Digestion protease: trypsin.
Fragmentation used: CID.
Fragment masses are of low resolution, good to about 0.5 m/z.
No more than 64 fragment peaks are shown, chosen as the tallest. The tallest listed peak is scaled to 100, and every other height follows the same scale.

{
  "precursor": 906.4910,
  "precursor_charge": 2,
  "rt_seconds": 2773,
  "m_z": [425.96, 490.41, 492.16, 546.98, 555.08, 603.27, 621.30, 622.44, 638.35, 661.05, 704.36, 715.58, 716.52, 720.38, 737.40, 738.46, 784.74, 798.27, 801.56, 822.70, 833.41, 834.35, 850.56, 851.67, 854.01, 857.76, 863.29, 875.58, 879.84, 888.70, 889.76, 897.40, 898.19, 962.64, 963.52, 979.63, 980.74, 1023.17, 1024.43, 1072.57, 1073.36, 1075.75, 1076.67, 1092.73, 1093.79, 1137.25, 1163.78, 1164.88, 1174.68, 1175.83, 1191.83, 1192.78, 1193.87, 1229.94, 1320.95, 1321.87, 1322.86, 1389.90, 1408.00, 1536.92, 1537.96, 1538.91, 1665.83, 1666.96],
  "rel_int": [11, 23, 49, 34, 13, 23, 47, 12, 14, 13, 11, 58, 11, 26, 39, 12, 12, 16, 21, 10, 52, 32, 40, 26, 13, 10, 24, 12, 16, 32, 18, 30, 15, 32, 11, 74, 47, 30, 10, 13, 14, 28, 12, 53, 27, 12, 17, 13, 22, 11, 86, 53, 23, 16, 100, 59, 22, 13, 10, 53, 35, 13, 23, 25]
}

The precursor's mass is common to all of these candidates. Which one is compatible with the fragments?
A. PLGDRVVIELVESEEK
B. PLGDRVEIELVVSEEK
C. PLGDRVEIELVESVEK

Chosen: A (PLGDRVVIELVESEEK). Matches among the b and y ions: 25 for A, 13 for B and 8 for C.

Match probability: 0.99
Fragment assignments:
1320.95 b12
1191.83 b11
979.63 b9
1321.87 b12 13C
715.58 y12++
1192.78 b11 13C
1536.92 b14
1092.73 b10
833.41 y7
492.16 y4
621.30 y5
980.74 b9 13C
850.56 b8
737.40 b7
1537.96 b14 13C
546.98 b10++
962.64 y8
834.35 y7 13C
897.40 parent-H2O++
1075.75 y9 or b10-NH3
1093.79 b10 13C
720.38 y6 or b7-NH3
851.67 b8 13C
1666.96 b15 13C
1665.83 b15
603.27 y5-H2O
490.41 b9++
1174.68 y10
801.56 y14++
1163.78 a11
638.35 b6
1389.90 b13-H2O
661.05 b12++
738.46 b7 13C
622.44 y5 13C
1175.83 y10 13C
963.52 y8 13C
425.96 b8++
1408.00 b13